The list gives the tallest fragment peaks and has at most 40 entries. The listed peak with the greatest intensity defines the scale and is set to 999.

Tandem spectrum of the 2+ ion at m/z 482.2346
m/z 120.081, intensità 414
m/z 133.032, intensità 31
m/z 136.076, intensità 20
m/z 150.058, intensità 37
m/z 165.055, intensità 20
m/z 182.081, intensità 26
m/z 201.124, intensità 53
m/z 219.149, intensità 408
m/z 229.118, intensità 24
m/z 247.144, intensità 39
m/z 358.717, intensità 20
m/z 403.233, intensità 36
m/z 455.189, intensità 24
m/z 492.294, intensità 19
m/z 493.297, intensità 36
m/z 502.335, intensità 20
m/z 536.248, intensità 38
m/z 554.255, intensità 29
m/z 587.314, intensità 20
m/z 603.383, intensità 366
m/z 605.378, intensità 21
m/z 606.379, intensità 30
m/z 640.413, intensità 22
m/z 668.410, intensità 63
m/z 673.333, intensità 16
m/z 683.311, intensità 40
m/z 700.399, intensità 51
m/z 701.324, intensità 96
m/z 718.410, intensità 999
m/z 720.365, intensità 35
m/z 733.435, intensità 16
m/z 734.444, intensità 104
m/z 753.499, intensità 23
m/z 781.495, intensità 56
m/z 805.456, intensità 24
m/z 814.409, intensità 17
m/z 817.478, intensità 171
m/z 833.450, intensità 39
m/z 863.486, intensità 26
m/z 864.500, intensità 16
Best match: SEHTVFIM, 0.98
Modified residues: none | Elemental formula: C43H66N10O13S | Share of listed intensity explained: 20% | Organism: Homo sapiens | Residues whose order the peaks leave open: S1-T4
Ion assignments: 150.058 -> y1, 455.189 -> b4, 554.255 -> b5, 701.324 -> b6, 814.409 -> b7, 536.248 -> b5-H2O, 683.311 -> b6-H2O, 673.333 -> a6, 120.081 -> immonium F
Apparently also in the isolation window: FVDTRTLL/2 at m/z 482.78, with 247.144 -> b2, 502.335 -> y4, 603.383 -> y5, 718.410 -> y6, 720.365 -> b6, 817.478 -> y7, 833.450 -> b7

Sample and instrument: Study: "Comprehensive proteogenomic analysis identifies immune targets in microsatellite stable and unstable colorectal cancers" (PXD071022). The sample was taken from Homo sapiens. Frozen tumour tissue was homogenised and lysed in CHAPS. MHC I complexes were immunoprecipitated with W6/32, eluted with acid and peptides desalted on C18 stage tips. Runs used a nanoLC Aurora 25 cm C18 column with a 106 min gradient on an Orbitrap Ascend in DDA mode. Recorded for this sample: material: primary tumor tissue (large intestine); clinical group: colorectal adenocarcinoma; extract: HLA class I peptides (W6/32 immunoprecipitation). A protease was not used on the sample before the peptides were measured. The instrument was Orbitrap Ascend.